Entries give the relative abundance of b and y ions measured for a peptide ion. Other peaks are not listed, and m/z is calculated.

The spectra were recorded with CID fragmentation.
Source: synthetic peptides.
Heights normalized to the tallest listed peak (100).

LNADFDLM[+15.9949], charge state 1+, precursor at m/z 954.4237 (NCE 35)
279.137 1 y2
394.164 4 y3
414.198 4 b4
541.233 11 y4
561.267 17 b5
656.260 8 y5
676.294 46 b6
727.297 28 y6
789.378 100 b7
841.340 9 y7

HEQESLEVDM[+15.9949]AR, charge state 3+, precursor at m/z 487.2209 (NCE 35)
175.119 10 y1
197.099 1 y3^2+
246.156 20 y2
254.613 2 y4^2+
262.609 2 b4^2+
267.109 1 b2
304.147 36 y5^2+
306.125 7 b5^2+
362.667 21 b6^2+
368.668 27 y6^2+
393.191 18 y3
395.167 5 b3
425.210 12 y7^2+
427.188 95 b7^2+
468.726 11 y8^2+
476.722 43 b8^2+
508.218 100 y4
524.210 9 b4
533.248 8 y9^2+
534.236 11 b9^2+
597.277 3 y10^2+
607.287 93 y5
611.242 30 b5
643.272 13 b11^2+
661.798 7 y11^2+
724.326 35 b6
736.329 39 y6
849.413 2 y7
853.369 46 b7
952.437 2 b8

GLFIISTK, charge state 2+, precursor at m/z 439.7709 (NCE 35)
147.113 4 y1
171.113 27 b2
248.160 5 y2
318.181 27 b3
335.193 22 y3
354.718 56 y6^2+
411.260 24 y7^2+
431.265 46 b4
448.277 29 y4
544.349 17 b5
561.361 41 y5
631.381 7 b6
708.429 100 y6
732.429 3 b7

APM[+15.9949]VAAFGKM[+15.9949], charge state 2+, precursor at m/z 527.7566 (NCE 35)
166.053 9 y1
169.097 3 b2
285.141 10 y5^2+
294.148 4 y2
316.133 8 b3
351.170 27 y3
370.194 1 y7^2+
415.201 29 b4
443.712 28 y8^2+
445.234 3 b9^2+
486.238 34 b5
492.238 100 y9^2+
498.238 37 y4
557.275 24 b6
569.275 50 y5
640.312 68 y6
704.344 39 b7
739.381 30 y7
761.365 10 b8
886.416 22 y8
889.460 27 b9

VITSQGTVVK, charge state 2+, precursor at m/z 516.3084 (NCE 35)
213.160 33 b2
246.181 4 y2
314.207 8 b3
345.250 3 y3
401.239 9 b4
410.232 15 y8^2+
446.297 4 y4
466.774 5 y9^2+
503.319 16 y5
529.298 6 b5
586.320 2 b6
631.377 10 y6
687.367 2 b7
718.409 22 y7
786.436 4 b8
819.457 100 y8
885.504 10 b9
932.541 2 y9

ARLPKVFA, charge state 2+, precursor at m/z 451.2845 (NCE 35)
219.645 28 b4^2+
228.146 9 b2
237.123 69 y2
283.692 2 b5^2+
333.227 15 b6^2+
336.192 6 y3
337.715 3 y6^2+
341.230 12 b3
406.761 100 b7^2+
415.766 28 y7^2+
438.282 5 b4
561.340 6 y5
566.377 62 b5
665.446 94 b6
674.424 9 y6

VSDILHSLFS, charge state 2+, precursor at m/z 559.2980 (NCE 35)
187.108 3 b2
253.118 27 y2
302.135 4 b3
415.219 3 b4
433.243 5 b8^2+
453.234 3 y4
506.777 100 b9^2+
509.764 2 y9^2+
528.303 5 b5
590.293 8 y5
665.362 11 b6
703.377 10 y6
752.394 1 b7
816.461 4 y7
865.478 59 b8
931.488 12 y8
1012.546 26 b9
1018.520 3 y9

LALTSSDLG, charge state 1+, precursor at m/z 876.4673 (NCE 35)
298.213 1 b3
391.182 6 y4
399.260 7 b4
478.214 11 y5
486.292 13 b5
573.324 2 b6
579.262 19 y6
688.351 85 b7
692.346 16 y7
763.383 6 y8
801.435 100 b8

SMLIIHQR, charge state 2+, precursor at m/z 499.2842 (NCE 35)
175.119 3 y1
219.080 25 b2
277.164 4 y4^2+
303.178 24 y2
332.164 56 b3
333.706 14 y5^2+
390.248 79 y6^2+
440.236 60 y3
445.248 33 b4
455.768 9 y7^2+
553.320 100 y4
558.332 8 b5
666.405 56 y5
695.391 17 b6
779.489 34 y6
823.449 5 b7